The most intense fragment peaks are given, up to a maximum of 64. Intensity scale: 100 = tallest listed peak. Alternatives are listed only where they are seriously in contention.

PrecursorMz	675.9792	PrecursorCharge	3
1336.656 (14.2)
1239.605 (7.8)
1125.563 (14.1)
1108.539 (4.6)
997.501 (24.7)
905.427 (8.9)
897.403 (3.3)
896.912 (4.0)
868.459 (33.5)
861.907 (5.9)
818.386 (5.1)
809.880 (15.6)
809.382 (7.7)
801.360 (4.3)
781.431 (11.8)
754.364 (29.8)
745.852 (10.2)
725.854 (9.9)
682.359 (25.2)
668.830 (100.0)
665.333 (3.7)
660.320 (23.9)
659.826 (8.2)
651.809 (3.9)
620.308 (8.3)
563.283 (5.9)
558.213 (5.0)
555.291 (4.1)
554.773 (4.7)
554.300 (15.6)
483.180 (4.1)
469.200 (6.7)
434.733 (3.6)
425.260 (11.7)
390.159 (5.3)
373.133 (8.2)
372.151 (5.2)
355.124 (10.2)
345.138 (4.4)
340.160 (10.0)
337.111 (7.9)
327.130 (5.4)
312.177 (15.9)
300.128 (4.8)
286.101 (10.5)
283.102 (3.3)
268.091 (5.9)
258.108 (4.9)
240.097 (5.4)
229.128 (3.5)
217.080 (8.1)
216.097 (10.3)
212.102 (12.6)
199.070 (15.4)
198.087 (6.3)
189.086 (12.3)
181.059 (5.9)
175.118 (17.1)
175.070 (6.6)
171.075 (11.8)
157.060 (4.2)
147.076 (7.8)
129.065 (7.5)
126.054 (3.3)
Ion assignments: int SS-CO 147.076, int SS-H2O 157.060, int SS 175.070, y1 175.118, a2 189.086, int SQ-H2O 198.087, b2-H2O 199.070, int NP 212.102, int SQ 216.097, b2 217.080, int QE-H2O 240.097, int QE 258.108, b3-H2O 286.101, int QGN 300.128, y2 312.177, int QES-H2O 327.130, int PNQ 340.160, int QES 345.138, int NQE 372.151, b4-H2O 373.133, int SSSQ 390.159, y3 425.260, y7^2 434.733, int PNQE 469.200, y4 554.300, y9-NH3^2 554.773, b6-H2O 558.213, y9^2 563.283, y10^2 620.308, y11-H2O^2 659.826, y11-NH3^2 660.320, y5-NH3 665.333, y11^2 668.830, y5 682.359, y12^2 725.854, y13-NH3^2 745.852, y13^2 754.364, y6 781.431, y14-H2O^2 809.382, y14-NH3^2 809.880, y14^2 818.386, y15^2 861.907, y7 868.459, y16-NH3^2 896.912, y16^2 905.427, y8 997.501, y9-NH3 1108.539, y9 1125.563, y10 1239.605, y11 1336.656
Matches:
1. ESSSQGNPNQESVQELHR (prob. 99%)
Calculated mass: 2024.9148 Da; Bonds covered: 16 of 17; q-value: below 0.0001; From protein: Non-structural maintenance of chromosomes element 4 (CELE_F14H3.6, O45367); Position in protein: 124-141; Species: Caenorhabditis elegans; Observed mass: 2024.916 Da; Order taken from the database: E1-S2

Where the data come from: The sample was prepared from Caenorhabditis elegans. Sample details: material: embryos; treatment: heat stress (26 °C); extract: GFP-Trap immunoprecipitation. The protease used was trypsin. Instrument and fragmentation method: Orbitrap Exploris 480, HCD.